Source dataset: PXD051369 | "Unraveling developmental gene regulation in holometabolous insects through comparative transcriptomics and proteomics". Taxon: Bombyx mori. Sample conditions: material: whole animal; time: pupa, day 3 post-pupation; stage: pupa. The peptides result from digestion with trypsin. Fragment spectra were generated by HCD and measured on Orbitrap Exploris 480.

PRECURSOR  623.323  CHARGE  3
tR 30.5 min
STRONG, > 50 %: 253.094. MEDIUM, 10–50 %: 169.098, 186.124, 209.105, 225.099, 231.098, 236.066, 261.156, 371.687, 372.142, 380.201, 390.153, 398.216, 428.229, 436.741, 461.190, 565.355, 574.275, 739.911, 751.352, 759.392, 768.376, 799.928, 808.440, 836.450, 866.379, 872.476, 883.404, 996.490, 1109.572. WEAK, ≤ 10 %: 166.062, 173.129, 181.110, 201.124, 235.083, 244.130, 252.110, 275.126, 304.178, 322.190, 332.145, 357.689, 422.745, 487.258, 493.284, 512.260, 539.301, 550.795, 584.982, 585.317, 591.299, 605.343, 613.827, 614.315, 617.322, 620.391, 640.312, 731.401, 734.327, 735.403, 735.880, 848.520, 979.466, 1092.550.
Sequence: DHHALK[Carbamidomethyl]LIDQQNHNK (0.90)
Modified residues: carbamidomethylation on K6
Elemental formula: C79H126N28O25
Cleavages seen: 13 of 14
Observed mass: 1866.947 Da
Residues whose order the peaks leave open: N14-K15
Ion assignments:
181.110	internal HA-CO
209.105	internal HA
225.099	a2
231.098	b4++
235.083	b2-H2O
244.130	y2-NH3
252.110	internal NH
253.094	b2
261.156	y2
275.126	internal HH
322.190	internal HAL
371.687	b6-NH3++
372.142	b3-H2O
380.201	b6++
390.153	b3
398.216	y3
428.229	b7-NH3++
436.741	b7++
461.190	b4
493.284	b8++
512.260	y4
550.795	b9++
574.275	b5
584.982	y14+++
585.317	y14+++ M+1
617.322	prec-H2O+++
640.312	y5
731.401	y12-NH3++
735.880	b12++
739.911	y12++
751.352	y6-NH3
759.392	b6
768.376	y6
799.928	y13-NH3++
808.440	y13++
866.379	y7-NH3
872.476	b7
883.404	y7
979.466	y8-NH3
996.490	y8
1092.550	y9-NH3
1109.572	y9